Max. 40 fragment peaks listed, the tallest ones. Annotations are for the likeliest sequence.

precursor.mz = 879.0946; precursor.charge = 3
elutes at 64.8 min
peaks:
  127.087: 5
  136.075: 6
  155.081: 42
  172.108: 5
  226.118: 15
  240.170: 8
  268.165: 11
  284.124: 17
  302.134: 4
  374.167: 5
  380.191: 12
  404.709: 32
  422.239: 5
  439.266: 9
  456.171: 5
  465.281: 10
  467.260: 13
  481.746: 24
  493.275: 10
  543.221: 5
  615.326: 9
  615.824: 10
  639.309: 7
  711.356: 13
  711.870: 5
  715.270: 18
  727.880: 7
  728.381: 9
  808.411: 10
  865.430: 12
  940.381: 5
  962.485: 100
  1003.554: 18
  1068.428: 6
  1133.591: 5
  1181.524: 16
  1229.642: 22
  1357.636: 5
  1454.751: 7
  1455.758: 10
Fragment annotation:
y7	711.356
y8 +P	808.411
y8(2+)	404.709
y9 +G	865.430
y10 +P	962.485
y10(2+)	481.746
y13 +PGL	1229.642
y13(2+)	615.326
y16 +PGA	1454.751
y16(2+)	727.880
b5	456.171
b8 +MGA	715.270
b11 +PGA	940.381
b14 +AGL	1181.524
internal-PG-CO	127.087
internal-PG	155.081
internal-GAP	226.118
internal-GLP	268.165
internal-PGE	284.124
internal-PGAPG	380.191
internal-PGLPG	422.239
internal-PGAAGL	467.260
internal-PGAPGL	493.275
internal-PGEMGA	543.221
y13(2+) M+1	615.824
y16(2+) M+1	728.381
y16 M+1	1455.758
What it could be:
1. GDPGEMGAPGAAGLPGAPGLPGPPGPMGPR: 0.90
Modifications: none; Formula: C114H179N33O35S2; Error: -2.4 ppm; Share of listed intensity explained: 83%; Bonds covered: 9 of 29; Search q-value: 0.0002; Stretches of unproven order: G1-E5, M6-A8, P9-A11, A12-L14, P15-A17, P18-L20, P24-R30

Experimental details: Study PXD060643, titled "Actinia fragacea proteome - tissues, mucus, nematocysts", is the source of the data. Material from Actinia fragacea was analysed. The protein sample was treated with trypsin for digestion. Instrument: Q Exactive HF.